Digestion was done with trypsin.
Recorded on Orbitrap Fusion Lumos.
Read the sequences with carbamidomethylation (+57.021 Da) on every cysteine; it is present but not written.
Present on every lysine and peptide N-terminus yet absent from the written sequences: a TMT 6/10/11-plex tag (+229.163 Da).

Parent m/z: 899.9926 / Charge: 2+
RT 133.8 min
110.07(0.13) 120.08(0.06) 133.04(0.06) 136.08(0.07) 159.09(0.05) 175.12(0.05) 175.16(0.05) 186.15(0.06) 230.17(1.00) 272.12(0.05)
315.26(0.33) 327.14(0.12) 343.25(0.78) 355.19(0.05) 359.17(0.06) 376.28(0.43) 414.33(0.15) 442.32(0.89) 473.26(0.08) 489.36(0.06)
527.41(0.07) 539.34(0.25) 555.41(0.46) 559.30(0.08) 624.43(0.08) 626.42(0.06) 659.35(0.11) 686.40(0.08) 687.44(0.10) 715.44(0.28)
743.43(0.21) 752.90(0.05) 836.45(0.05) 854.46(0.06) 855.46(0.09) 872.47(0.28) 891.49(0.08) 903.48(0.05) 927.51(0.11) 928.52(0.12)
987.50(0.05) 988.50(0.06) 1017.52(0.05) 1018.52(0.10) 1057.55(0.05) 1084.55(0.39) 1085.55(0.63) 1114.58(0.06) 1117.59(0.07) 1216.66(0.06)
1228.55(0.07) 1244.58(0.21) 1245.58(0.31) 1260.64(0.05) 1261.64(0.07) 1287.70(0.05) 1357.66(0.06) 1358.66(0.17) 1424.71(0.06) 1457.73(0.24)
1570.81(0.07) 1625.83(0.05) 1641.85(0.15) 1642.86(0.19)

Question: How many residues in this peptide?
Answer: 11 amino acid residues.

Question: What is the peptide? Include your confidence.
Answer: LVICPDEGFYK
Match probability: 99%
Lower-ranked matches: none in contention

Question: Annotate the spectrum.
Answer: 120.08: F immonium, 133.04: C(cam) immonium, 136.08: Y immonium, 230.17: cleaved tag, 315.26: a(1), 343.25: b(1), 376.28: y(1), 414.33: a(2), 442.32: b(2), 527.41: a(3), 539.34: y(2), 555.41: b(3), 686.40: y(3), 687.44: a(4), 715.44: b(4), 743.43: y(4), 854.46: y(5)-H2O, 872.47: y(5), 927.51: b(6), 928.52: b(6) M+1, 987.50: y(6), 988.50: y(6) M+1, 1084.55: y(7), 1244.58: y(8), 1245.58: y(8) M+1, 1260.64: b(9), 1261.64: b(9) M+1, 1357.66: y(9)

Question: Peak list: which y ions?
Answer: y1, y2, y3, y4, y5, y6, y7, y8 and y9.